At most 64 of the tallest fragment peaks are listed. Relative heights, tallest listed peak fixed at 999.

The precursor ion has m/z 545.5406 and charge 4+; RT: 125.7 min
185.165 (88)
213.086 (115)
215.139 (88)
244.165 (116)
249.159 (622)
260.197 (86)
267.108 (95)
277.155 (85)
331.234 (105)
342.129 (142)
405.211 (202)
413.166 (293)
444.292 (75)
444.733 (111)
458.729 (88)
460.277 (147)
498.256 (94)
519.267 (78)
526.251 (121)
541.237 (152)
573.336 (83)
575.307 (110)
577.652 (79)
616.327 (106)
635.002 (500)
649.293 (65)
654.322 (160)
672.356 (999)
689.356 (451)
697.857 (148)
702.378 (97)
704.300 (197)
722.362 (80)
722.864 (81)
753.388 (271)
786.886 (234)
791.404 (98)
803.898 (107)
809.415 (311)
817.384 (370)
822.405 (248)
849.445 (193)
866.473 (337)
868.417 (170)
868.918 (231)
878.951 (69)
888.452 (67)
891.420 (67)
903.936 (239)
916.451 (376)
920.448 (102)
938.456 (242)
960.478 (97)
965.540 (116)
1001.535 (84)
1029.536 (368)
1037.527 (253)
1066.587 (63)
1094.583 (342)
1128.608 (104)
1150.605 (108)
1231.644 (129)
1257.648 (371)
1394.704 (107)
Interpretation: IYGDRPDLVLVEHPDEALK
Assignment confidence: 75%
Other candidates: IYGDRPDVLLVEHPDEALK (20%)
The order of two neighbouring residues is in doubt.
Identified fragments for the leading candidate:
* 213.086 = internal PD
* 249.159 = a2
* 260.197 = y2
* 267.108 = internal EH
* 277.155 = b2
* 331.234 = y3
* 342.129 = internal PDE
* 405.211 = y7++
* 413.166 = internal PDEA
* 460.277 = y4
* 519.267 = y9++
* 526.251 = internal PDEAL
* 575.307 = y5
* 577.652 = y15+++
* 635.002 = y17+++
* 672.356 = y6
* 689.356 = y18+++
* 791.404 = y7-H2O
* 809.415 = y7
* 817.384 = b7
* 916.451 = b16-NH3++
* 920.448 = y8-H2O
* 938.456 = y8
* 960.478 = b17++
* 1001.535 = a9
* 1029.536 = b9
* 1037.527 = y9
* 1150.605 = y10

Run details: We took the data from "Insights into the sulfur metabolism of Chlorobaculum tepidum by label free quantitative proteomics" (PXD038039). Species: Chlorobaculum tepidum TLS. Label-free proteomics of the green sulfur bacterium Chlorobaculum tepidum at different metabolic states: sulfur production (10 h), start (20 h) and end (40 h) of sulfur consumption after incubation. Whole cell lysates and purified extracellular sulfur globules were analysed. Sample conditions: material: whole cell lysate; time: 40 hours post incubation. enzyme=trypsin. Fragmentation type: HCD.